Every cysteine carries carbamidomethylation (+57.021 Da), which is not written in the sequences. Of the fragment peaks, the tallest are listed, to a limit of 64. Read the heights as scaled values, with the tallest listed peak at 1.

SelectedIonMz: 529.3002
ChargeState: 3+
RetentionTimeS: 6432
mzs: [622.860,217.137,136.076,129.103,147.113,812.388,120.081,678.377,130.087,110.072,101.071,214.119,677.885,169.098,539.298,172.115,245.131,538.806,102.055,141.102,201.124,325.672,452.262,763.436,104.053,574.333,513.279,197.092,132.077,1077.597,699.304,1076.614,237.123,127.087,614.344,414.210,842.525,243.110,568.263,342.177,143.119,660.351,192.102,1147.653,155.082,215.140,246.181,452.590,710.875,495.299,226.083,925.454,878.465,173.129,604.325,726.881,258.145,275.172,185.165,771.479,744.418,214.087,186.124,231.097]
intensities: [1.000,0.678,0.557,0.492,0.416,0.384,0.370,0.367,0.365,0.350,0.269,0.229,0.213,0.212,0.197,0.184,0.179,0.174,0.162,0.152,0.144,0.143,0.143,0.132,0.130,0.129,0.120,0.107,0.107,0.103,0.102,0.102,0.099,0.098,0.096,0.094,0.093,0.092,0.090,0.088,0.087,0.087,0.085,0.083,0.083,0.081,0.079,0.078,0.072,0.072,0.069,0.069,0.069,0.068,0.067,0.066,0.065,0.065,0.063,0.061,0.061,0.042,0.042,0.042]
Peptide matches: {"VNQPASFAIRLNGAK": 0.99}
Mods: none
Chemical formula: C70H116N22O20
Calculated monoisotopic mass: 1584.8736 Da
Precursor error: +3.2 ppm
Intensity explained: 46%
Bond coverage: 9 of 14
From protein: Filamin-B (FLNB, O75369)
Organism: Homo sapiens
Measured neutral mass: 1584.879 Da
Order taken from the database: V1-N2, I9-N12, G13-A14
Interpreted peaks: 147.113 y1, 275.172 y3, 771.479 y7, 842.525 y8, 495.299 y9 2+, 1076.614 y10, 1147.653 y11, 574.333 y11 2+, 622.860 y12 2+, 214.119 b2, 342.177 b3, 129.103 y1-H2O, 130.087 y1-NH3, 201.124 y2-NH3, 258.145 y3-NH3, 614.344 y12-NH3 2+, 677.885 y13-H2O 2+, 678.377 y13-NH3 2+, 197.092 b2-NH3, 186.124 a2, 243.110 int NGA, 101.071 immonium Q, 120.081 immonium F

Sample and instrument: Sample from Homo sapiens. Sample conditions: method: Q Exactive, LC-MS/MS. The digest was prepared with trypsin. Precursors were fragmented using HCD.